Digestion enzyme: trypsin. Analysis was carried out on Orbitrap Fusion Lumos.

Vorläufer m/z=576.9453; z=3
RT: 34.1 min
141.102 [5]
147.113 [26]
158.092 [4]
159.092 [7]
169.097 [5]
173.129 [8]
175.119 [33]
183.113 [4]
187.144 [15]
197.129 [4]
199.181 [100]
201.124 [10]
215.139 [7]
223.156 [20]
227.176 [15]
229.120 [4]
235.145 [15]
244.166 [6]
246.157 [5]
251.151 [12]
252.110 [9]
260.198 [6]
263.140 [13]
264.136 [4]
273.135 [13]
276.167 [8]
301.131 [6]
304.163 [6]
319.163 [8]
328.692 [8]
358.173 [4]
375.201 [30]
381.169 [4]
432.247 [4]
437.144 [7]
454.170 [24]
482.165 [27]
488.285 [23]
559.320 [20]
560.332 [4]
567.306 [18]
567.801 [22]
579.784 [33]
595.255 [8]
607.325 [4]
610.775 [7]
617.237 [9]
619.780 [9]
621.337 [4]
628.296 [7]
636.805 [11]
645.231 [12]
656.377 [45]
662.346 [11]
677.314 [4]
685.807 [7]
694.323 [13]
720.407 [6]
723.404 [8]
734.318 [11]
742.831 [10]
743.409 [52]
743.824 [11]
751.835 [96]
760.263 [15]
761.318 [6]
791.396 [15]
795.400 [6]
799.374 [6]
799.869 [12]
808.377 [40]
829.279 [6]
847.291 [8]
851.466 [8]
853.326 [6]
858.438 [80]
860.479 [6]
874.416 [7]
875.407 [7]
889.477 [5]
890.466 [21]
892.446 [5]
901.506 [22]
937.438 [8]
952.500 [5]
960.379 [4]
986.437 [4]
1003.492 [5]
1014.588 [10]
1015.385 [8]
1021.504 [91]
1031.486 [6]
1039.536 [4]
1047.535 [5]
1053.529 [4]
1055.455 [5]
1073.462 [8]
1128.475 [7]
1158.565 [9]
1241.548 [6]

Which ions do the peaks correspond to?
175.119 = y(1) +R; 304.163 = y(2) +E; 375.201 = y(3) +A; 488.285 = y(4) +I; 559.320 = y(5) +A; 656.377 = y(6) +P; 328.692 = y(6) 2+; 743.409 = y(7) +S; 858.438 = y(8) +D; 1021.504 = y(9) +Y; 1158.565 = y(10) +H; 579.784 = y(10) 2+; 636.805 = y(11) 2+ +N; 694.323 = y(12) 2+ +N(deam); 751.835 = y(13) 2+ +D; 808.377 = y(14) 2+ +I; 227.176 = b(2) +LI; 986.437 = b(8); 1073.462 = b(9) +S; 1241.548 = b(11) +PA; 158.092 = y(1)-NH3; 358.173 = y(3)-NH3; 1003.492 = y(9)-H2O; 628.296 = y(11)-NH3 2+; 685.807 = y(12)-NH3 2+; 742.831 = y(13)-H2O 2+; 799.374 = y(14)-H2O 2+; 799.869 = y(14)-NH3 2+; 1055.455 = b(9)-H2O; 199.181 = a(2); 141.102 = int(PA-CO); 169.097 = int(PA); 201.124 = int(ID-CO); 229.120 = int(ID); 252.110 = int(NH); 273.135 = int(HY-CO); 301.131 = int(HY); 482.165 = int(DN(deam)NH)

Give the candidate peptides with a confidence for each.
LIDN(deam)NHYDSPAIAER (90%); LIDNN(deam)HYDSPAIAER (10%)

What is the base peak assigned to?
The ion a(2) gives the peak at m/z 199.181; it corresponds to the first 2 residues (LI), charge 1+, minus CO.

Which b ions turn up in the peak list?
b2, b8, b9 and b11.

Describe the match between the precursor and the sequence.
The calculated m/z comes out at 576.9444, for an error of +1.5 ppm.